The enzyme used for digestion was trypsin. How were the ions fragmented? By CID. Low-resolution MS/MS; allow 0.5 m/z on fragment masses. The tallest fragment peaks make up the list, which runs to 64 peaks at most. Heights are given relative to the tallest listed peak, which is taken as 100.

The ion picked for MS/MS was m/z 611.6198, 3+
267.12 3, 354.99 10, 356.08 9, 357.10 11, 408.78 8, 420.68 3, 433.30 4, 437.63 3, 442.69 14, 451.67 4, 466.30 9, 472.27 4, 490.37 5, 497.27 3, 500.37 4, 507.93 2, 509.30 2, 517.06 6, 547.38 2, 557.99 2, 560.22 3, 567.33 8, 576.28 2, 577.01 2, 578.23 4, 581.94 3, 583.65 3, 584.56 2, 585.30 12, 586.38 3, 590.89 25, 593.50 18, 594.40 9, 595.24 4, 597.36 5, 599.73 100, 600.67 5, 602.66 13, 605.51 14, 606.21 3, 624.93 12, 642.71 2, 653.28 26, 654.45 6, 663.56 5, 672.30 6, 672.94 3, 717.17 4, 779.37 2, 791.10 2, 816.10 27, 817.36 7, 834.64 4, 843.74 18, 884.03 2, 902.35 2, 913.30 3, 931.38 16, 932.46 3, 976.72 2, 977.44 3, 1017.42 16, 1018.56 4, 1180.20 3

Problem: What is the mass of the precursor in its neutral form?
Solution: 1831.838 Da, obtained as 3 × (m/z − 1.00728).

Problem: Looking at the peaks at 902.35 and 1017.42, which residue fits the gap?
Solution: Peak-to-peak difference 115.07; matches aspartate (D), residue mass 115.03.

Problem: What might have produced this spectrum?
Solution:
* IASAELDTTDYYDVEK (near certain)

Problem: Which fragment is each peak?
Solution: 357.10 = y3-H2O, 408.78 = y6++, 442.69 = b9-H2O++, 451.67 = b9++, 466.30 = y7++, 509.30 = b10++, 585.30 = b6, 586.38 = b6 isotope, 590.89 = b11++, 605.51 = prec-H2O+++, 624.93 = y10++, 653.28 = y5, 654.45 = y5 isotope, 779.37 = b14++, 843.74 = b15++, 902.35 = b9, 931.38 = y7, 932.46 = y7 isotope, 1017.42 = b10, 1018.56 = b10 isotope

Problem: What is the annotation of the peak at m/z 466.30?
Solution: m/z 466.30 is assigned as y7++, that is, the last 7 residues (DYYDVEK), charge 2+.

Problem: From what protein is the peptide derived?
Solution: Putative endopeptidase (SAMN02745229_03745, A0A1M6EM26, Butyrivibrio fibrisolvens), residues 244 to 259.

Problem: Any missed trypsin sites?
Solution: None.

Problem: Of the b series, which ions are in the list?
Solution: b6, b9, b10, b11, b14 and b15.